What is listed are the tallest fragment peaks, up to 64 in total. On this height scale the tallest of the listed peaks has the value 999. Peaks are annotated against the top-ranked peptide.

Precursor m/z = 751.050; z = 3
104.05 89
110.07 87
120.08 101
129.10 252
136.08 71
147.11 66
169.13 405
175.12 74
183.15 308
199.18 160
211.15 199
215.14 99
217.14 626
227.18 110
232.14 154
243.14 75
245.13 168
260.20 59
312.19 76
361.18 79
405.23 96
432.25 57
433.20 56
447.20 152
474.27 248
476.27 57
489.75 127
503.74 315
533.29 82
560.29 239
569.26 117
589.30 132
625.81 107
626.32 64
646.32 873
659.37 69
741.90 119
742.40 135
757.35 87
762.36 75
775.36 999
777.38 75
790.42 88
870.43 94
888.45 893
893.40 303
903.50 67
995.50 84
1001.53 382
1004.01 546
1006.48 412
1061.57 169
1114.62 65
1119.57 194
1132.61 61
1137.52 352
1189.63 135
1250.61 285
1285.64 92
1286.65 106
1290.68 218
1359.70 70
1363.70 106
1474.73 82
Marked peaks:
ion	m/z
y1 +R	175.12
y2 +G	232.14
y3 +E	361.18
y4 +I	474.27
y5 +D	589.30
y6 +G	646.32
y7 +E	775.36
y8 +I	888.45
y9 +I	1001.53
y10 +I	1114.62
y13 +GGM	1359.70
y19^2	1004.01
b2 +IM	245.13
b10	1006.48
b10^2	503.74
b11 +M	1137.52
b11^2	569.26
b12 +I	1250.61
b12^2	625.81
b13 +I	1363.70
y7-18	757.35
y8-18	870.43
y19-17^2	995.50
a2	217.14
II-28 internal	199.18
IE-28 internal	215.14
II internal	227.18
IE internal	243.14
immonium M	104.05
immonium H	110.07
Proposed sequence: IMP(ox)GIH(ox)PNGGMIIIEGDIEGR
Assignment confidence: 0.30
Competing matches: IM(ox)P(ox)GIHPNGGMIIIEGDIEGR (0.25); IMP(ox)GIHP(ox)NGGMIIIEGDIEGR (0.10); IMP(ox)GIHPNGGM(ox)IIIEGDIEGR (0.10)
These differ only in where the modification sits.
Neutral mass: 2250.128 Da

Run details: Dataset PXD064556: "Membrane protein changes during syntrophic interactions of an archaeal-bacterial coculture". Organisms in this study: Nitratidesulfovibrio vulgaris str. Hildenborough and Methanococcus maripaludis S2. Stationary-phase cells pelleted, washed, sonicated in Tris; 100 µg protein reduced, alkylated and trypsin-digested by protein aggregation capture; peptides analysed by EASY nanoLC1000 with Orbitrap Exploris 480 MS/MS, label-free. Conditions of this sample: material: whole cells; medium: CCMA medium, anaerobic, 37 °C; time: stationary phase. Proteins were subjected to digestion with trypsin. The instrument in this experiment was Orbitrap Exploris 480; ions were fragmented by HCD.